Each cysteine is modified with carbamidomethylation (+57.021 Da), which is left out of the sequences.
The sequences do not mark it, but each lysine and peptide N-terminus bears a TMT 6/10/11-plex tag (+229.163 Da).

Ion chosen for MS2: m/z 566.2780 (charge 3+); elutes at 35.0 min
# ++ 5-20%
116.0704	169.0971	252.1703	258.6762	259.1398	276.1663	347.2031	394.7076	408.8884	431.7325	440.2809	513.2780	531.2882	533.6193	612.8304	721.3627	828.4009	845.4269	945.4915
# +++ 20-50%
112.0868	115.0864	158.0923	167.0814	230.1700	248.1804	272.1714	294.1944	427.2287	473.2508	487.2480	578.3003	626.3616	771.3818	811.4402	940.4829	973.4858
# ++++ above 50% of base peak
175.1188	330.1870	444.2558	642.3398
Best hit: ARSDEGQLS(ph)PATR
How sure: 0.99
PTMs: phosphorylation on S9; Formula: C63[13C]4H115N21[15N]O27P; Precursor mass error: -1.3 ppm; Intensity explained: 73%; Protein: Plectin (PLEC, Q15149); Residues: 712-724; Protein's organism: Homo sapiens; Residues the ladder does not order: A1-D4, L8-S9
Peaks accounted for: 112.0868 -> immonium R-NH3; 158.0923 -> y1-NH3; 169.0971 -> internal PA; 175.1188 -> y1; 230.1700 -> intact tag; 259.1398 -> y2-NH3; 276.1663 -> y2; 330.1870 -> b4 2+; 347.2031 -> y3; 394.7076 -> b5 2+; 427.2287 -> y4-NH3; 440.2809 -> b2-NH3; 444.2558 -> y4; 487.2480 -> b7 2+; 513.2780 -> y5-H3PO4; 533.6193 -> prec-H3PO4 3+; 578.3003 -> b9-H3PO4 2+; 626.3616 -> y6-H3PO4; 642.3398 -> b4-NH3; 771.3818 -> b5-NH3; 811.4402 -> y8-H3PO4; 828.4009 -> b6-NH3; 845.4269 -> b6; 940.4829 -> y9-H3PO4; 945.4915 -> a7; 973.4858 -> b7

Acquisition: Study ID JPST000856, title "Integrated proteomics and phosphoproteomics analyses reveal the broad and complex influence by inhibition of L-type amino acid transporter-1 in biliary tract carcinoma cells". The sample comes from Homo sapiens. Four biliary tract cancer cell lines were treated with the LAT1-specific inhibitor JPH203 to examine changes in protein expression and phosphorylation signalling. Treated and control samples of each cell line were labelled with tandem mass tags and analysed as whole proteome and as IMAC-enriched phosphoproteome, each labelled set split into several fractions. Sample details: strain: KKU-100; material: biliary tract cancer cells; extract: IMAC phosphopeptide enrichment. The protease used was trypsin. Acquisition was done on Q Exactive.